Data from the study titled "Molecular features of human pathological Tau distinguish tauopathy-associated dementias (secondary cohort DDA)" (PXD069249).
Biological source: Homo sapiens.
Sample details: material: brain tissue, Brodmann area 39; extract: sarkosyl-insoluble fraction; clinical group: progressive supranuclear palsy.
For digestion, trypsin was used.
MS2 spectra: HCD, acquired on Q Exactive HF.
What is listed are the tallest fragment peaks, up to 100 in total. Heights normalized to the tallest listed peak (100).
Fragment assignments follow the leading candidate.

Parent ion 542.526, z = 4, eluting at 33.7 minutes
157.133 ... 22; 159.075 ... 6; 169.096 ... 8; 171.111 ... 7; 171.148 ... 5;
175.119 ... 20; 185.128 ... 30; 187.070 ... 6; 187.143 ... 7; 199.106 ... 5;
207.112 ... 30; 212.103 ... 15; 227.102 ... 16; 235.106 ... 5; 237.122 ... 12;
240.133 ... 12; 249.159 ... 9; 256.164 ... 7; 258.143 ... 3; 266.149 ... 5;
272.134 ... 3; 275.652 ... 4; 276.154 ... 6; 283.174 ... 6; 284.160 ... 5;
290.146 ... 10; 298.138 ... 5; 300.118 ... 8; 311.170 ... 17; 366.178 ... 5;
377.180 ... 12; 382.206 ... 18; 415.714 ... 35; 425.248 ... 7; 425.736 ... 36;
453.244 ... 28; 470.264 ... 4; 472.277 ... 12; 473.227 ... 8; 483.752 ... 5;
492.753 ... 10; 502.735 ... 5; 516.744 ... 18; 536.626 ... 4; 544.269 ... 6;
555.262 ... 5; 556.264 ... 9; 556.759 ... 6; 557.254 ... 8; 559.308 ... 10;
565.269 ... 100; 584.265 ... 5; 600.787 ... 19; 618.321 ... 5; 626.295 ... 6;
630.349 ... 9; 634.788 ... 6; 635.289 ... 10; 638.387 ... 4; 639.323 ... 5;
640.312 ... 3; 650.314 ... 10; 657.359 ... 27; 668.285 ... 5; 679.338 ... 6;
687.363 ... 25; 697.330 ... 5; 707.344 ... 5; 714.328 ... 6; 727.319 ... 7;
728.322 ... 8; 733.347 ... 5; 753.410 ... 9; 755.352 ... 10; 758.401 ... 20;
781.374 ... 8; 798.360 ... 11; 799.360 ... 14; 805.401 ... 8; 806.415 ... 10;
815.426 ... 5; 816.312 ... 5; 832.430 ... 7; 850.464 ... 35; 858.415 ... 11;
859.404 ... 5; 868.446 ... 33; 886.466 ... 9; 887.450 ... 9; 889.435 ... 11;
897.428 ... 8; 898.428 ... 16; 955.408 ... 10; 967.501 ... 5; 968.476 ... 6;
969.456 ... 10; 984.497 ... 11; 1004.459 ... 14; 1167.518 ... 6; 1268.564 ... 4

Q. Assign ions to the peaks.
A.
- y1, 175.119
- y2, 290.146
- y8++, 366.178
- y9++, 415.714
- y10++, 473.227
- y11++, 516.744
- y12++, 565.269
- y12+++, 377.180
- y13++, 600.787
- y14++, 650.314
- y15++, 707.344
- b5++, 258.143
- b7, 657.359
- b9, 868.446
- y5-NH3++, 272.134
- y8-NH3, 714.328
- y12-H2O++, 556.264
- y12-NH3++, 556.759
- b12-H2O++, 559.308
- int(AAP), 240.133
- int(PSD), 300.118
- int(PNV), 311.170
- int(APNV), 382.206

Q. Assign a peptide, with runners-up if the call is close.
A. IKTDGAAPNVAPSDVGGGGGRN(+0.98)R, high